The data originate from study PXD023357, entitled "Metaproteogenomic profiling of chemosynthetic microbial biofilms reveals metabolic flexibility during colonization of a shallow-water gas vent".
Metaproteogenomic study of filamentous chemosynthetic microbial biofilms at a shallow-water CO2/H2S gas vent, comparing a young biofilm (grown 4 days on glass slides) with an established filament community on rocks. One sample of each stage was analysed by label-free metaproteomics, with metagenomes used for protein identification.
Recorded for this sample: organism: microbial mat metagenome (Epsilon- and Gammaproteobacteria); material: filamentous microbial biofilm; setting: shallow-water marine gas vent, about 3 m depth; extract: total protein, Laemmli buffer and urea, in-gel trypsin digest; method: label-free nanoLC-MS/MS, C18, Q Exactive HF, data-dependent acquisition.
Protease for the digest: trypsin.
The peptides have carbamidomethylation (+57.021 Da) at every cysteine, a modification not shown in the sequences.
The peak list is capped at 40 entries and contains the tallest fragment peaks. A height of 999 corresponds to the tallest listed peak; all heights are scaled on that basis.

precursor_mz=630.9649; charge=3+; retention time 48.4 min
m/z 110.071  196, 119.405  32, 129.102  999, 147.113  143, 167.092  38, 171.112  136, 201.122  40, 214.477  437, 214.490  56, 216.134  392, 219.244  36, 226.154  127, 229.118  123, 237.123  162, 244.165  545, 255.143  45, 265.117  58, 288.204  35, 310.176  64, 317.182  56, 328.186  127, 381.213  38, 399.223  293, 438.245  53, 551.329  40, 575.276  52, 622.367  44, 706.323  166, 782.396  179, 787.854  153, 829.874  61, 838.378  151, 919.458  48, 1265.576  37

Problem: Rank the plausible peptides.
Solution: {"SKTYFDETHCAIGHPK": "near certain"}

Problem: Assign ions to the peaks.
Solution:
- 110.071: imm. H
- 129.102: y1-H2O
- 147.113: y1
- 171.112: int IG
- 216.134: b2
- 226.154: y2-H2O
- 237.123: int TY-CO
- 244.165: y2
- 265.117: int TY
- 317.182: b3
- 438.245: y4
- 551.329: y5
- 575.276: y10^2+
- 622.367: y6
- 706.323: y12^2+
- 782.396: y7
- 787.854: y13^2+
- 829.874: y14-NH3^2+
- 838.378: y14^2+
- 919.458: y8

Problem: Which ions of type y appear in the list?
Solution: y1, y2, y4, y5, y6, y7, y8, y10, y12, y13 and y14.

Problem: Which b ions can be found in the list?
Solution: b2 and b3.

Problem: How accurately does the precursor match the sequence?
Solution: We calculate m/z 630.9650, so the error is -0.1 ppm.

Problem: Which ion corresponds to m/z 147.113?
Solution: The identity of the m/z 147.113 peak is y1: the last residue (K), charge 1+.